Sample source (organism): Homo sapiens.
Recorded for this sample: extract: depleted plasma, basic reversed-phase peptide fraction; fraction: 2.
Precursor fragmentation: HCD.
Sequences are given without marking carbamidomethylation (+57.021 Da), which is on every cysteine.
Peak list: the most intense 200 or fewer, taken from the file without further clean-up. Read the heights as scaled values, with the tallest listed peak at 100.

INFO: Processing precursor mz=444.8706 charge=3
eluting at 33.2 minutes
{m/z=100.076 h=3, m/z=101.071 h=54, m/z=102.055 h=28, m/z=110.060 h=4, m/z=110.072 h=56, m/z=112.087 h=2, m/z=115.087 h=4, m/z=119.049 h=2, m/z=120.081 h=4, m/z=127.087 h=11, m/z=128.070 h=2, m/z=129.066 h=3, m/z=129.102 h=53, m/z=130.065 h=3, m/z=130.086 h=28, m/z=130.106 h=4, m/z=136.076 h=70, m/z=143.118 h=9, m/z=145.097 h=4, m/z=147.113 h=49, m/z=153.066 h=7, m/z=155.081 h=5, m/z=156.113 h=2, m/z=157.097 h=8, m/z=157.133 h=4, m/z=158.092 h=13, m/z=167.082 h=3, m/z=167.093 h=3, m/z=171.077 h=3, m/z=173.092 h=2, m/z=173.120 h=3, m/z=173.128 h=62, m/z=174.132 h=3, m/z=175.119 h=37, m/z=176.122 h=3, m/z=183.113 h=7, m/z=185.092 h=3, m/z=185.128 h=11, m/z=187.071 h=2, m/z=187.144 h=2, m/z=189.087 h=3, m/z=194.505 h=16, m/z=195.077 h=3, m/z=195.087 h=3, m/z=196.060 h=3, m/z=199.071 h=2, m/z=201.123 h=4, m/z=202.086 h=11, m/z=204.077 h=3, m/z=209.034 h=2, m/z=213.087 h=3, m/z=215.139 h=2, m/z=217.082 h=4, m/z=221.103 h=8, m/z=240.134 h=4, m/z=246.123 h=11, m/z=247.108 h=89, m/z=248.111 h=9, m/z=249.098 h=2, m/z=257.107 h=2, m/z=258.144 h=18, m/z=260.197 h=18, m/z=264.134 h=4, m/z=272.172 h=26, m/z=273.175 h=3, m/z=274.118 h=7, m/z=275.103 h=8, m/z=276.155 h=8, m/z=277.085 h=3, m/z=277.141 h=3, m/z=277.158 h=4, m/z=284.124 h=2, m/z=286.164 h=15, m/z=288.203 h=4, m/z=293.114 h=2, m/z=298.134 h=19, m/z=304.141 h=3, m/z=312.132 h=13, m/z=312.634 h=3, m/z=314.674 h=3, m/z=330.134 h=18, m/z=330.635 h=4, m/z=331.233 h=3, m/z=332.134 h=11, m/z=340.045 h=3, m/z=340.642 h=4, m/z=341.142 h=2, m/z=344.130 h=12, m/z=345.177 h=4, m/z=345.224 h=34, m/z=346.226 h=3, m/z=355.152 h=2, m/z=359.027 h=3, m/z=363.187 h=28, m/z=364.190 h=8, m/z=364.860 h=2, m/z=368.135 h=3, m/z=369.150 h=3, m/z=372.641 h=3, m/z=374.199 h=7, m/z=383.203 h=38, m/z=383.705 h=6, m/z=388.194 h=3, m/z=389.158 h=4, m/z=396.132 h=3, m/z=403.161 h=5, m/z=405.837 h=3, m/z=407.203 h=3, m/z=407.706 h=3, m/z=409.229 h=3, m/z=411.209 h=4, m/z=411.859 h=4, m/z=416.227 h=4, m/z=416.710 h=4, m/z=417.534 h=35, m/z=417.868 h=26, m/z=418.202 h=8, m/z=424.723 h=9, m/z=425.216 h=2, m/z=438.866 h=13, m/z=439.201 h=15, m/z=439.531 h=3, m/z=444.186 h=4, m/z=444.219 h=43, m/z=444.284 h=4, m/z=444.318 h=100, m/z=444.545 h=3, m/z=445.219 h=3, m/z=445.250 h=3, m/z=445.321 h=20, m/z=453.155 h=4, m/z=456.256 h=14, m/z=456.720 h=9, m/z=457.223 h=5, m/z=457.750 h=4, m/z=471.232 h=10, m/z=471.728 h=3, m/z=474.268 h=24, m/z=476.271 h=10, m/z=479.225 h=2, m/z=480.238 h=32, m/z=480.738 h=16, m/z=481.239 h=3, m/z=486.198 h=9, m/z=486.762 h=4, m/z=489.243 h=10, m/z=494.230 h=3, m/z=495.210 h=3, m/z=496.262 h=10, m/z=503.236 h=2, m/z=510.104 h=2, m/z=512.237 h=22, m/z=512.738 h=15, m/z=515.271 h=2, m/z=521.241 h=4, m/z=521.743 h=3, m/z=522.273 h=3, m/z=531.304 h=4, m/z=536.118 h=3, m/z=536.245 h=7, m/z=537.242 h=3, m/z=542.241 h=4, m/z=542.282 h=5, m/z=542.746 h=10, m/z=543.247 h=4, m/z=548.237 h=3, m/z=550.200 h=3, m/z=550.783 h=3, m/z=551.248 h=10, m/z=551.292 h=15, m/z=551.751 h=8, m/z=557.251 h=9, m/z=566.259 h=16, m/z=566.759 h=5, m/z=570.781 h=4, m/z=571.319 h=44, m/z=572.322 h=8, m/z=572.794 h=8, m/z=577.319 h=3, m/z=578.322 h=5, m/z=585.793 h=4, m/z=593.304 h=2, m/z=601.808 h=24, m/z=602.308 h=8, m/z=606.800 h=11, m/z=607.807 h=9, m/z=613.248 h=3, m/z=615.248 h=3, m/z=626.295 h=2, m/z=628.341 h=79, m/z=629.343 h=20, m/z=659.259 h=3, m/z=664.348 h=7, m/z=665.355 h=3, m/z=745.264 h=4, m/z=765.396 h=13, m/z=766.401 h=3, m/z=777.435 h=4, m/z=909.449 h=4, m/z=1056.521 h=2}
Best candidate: QYEM(+15.99)HGPEGLR (prob. 0.99)
Calculated monoisotopic mass: 1331.5928 Da
Intensity explained: 35%
Cleavages seen: 9 of 10
Protein's organism: Homo sapiens
Precursor neutral mass: 1331.590 Da
Stretches of unproven order: Q1-Y2
Matched peaks: y6 = 628.341, immonium Y = 136.076, immonium H = 110.072, a1 = 101.071, y5 = 571.319, y7^2 = 383.203, y1 = 175.119, y3 = 345.224, immonium E = 102.055, y4 = 474.268, y9-18^2 = 512.237, y6 isotope = 629.343, y5^2 = 286.164, y9-18^2 isotope = 512.738, p-17^3 = 439.201, y4-18 = 456.256, p-18^3 = 438.866, y7 = 765.396, y1-17 = 158.092, b5-18^2 = 344.130, y9-64^2 = 489.243, y8^2 = 456.720, y8-64^2 = 424.723, y5 isotope = 572.322, b2-17 = 275.103, b2-18 = 274.118, y7-18^2 = 374.199, y7^2 isotope = 383.705, y8^2 isotope = 457.223, b3-18 = 403.161, a2 = 264.134, b6-17 = 745.264, y9^2 = 521.241, y2 = 288.203, y6^2 = 314.674, b6-18^2 = 372.641, y9^2 isotope = 521.743, b4-18 = 550.200, y1 isotope = 176.122, y3 isotope = 346.226, y7 isotope = 766.401, p-17^3 isotope = 439.531, internal GPE = 284.124, immonium R-17 = 112.087